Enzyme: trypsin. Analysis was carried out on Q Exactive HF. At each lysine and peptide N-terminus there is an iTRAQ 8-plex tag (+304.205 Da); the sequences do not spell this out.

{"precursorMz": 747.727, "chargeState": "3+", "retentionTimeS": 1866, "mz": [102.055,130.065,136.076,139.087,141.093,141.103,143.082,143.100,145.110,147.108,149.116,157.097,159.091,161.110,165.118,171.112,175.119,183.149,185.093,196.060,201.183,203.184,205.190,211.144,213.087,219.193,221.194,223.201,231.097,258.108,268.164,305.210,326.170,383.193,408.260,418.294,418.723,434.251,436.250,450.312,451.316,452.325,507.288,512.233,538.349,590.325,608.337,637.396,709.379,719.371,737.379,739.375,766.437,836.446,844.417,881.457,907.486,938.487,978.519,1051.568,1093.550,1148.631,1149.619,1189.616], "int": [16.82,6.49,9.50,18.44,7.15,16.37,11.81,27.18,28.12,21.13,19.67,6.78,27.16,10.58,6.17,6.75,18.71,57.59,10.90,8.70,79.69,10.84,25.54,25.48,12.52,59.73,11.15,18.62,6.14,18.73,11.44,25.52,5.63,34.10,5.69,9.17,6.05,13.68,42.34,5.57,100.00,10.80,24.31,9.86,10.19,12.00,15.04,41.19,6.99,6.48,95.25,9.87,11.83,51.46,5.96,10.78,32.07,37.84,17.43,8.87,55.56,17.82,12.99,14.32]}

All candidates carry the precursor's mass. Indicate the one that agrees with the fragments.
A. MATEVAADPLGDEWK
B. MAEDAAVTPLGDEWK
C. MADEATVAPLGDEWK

Option: A; peptide: MATEVAADPLGDEWK. Ion matches (b and y): 15 for A, 10 for B and 10 for C.

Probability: 0.99
Peak assignments:
102.055 imm(E)
143.082 int AA
159.091 imm(W)
171.112 int VA
183.149 int PL-CO
185.093 int DP-CO
211.144 int PL
213.087 int DP
231.097 int TE
258.108 int AAD
268.164 int PLG
305.210 whole tag
326.170 int DPL
383.193 int DPLG
408.260 a1
436.250 b1
451.316 y1
507.288 b2
512.233 int PLGDE
590.325 b3-H2O
608.337 b3
637.396 y2
709.379 a4
719.371 b4-H2O
737.379 b4
766.437 y3
836.446 b5
881.457 y4
907.486 b6
938.487 y5
978.519 b7
1051.568 y6
1093.550 b8
1148.631 y7